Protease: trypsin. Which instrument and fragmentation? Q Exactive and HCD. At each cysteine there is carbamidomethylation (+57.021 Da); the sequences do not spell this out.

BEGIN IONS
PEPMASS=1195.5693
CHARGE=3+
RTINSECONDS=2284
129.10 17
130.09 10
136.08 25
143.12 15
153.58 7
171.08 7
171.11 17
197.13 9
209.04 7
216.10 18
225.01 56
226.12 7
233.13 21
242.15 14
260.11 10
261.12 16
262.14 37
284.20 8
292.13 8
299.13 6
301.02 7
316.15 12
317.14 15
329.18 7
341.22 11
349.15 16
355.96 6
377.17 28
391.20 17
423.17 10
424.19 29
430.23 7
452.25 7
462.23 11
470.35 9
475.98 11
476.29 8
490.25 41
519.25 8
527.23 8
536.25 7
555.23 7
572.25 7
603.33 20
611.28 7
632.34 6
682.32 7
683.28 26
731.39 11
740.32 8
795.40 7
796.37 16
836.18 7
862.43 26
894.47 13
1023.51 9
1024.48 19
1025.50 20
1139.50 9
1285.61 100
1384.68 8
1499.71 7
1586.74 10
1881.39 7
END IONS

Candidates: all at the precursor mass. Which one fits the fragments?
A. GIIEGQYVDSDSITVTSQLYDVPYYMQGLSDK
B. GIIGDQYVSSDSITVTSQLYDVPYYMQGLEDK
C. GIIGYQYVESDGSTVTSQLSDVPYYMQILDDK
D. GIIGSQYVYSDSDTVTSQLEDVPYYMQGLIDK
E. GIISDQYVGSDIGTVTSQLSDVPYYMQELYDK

Option C: GIIGYQYVESDGSTVTSQLSDVPYYMQILDDK. Matched b and y ion counts: 4 for A, 5 for B, 18 for C, 4 for D and 4 for E.

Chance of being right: 0.99
Peak labels: 129.10 [y1-H2O+] | 130.09 [y1-NH3+] | 136.08 [imm. Y] | 143.12 [a2+] | 171.11 [b2+] | 197.13 [VP internal] | 216.10 [SQ internal] | 233.13 [PY-CO internal] | 242.15 [QL internal] | 260.11 [MQ internal] | 261.12 [PY internal] | 262.14 [y2+] | 284.20 [b3+] | 292.13 [YQ internal] | 299.13 [TSQ-H2O internal] | 316.15 [VES internal] | 317.14 [TSQ internal] | 329.18 [SQL internal] | 341.22 [b4+] | 349.15 [GYQ internal] | 377.17 [y3+] | 391.20 [QYV internal] | 423.17 [YMQ internal] | 424.19 [PYY internal] | 430.23 [TSQL internal] | 462.23 [IGYQ internal] | 490.25 [y4+] | 536.25 [YMQI internal] | 555.23 [PYYM internal] | 603.33 [y5+] | 632.34 [b6+] | 683.28 [PYYMQ internal] | 731.39 [y6+] | 795.40 [b7+] | 796.37 [PYYMQI internal] | 862.43 [y7+] | 894.47 [b8+] | 1023.51 [b9+] | 1025.50 [y8+] | 1285.61 [y10+] | 1384.68 [y11+] | 1499.71 [y12+] | 1586.74 [y13+]